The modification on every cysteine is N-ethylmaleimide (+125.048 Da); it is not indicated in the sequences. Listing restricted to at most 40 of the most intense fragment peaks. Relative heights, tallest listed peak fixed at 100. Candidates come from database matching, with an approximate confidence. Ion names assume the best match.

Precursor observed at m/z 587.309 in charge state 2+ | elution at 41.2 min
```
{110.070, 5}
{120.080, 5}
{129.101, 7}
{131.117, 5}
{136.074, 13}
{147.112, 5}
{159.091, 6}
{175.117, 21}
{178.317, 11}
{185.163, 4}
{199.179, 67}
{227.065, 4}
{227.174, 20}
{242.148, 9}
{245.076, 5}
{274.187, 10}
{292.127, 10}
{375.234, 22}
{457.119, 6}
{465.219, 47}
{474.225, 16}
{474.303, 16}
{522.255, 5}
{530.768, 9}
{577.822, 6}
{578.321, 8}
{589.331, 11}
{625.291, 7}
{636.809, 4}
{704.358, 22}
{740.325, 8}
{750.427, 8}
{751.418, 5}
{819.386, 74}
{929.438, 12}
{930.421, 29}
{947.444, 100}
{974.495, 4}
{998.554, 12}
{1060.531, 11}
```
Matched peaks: 175.117 is y1 +R; 274.187 is y2 +V; 375.234 is y3 +T; 474.303 is y4 +V; 589.331 is y5 +D; 704.358 is y6 +D; 819.386 is y7 +D; 947.444 is y8 +Q; 474.225 is y8++; 1060.531 is y9 +L; 530.768 is y9++; 227.174 is b2 +LL; 929.438 is y8-H2O; 930.421 is y8-NH3; 465.219 is y8-H2O++; 522.255 is y9-NH3++; 199.179 is a2; 242.148 is LQ internal
Possible identities:
  LLQDDDVTVR (99%)
Mods: none
Monoisotopic mass: 1172.6037 Da
Bonds covered: 9 of 9
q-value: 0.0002
Order taken from the database: none

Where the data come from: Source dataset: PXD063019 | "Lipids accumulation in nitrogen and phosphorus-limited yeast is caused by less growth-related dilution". Species in the dataset: Yarrowia lipolytica and Rhodotorula toruloides. Conditions of this sample: strain: IFO0880; material: cells; method: label-free data-dependent acquisition, Orbitrap Fusion Lumos. Cleavage enzyme: trypsin. Ion dissociation was performed by HCD.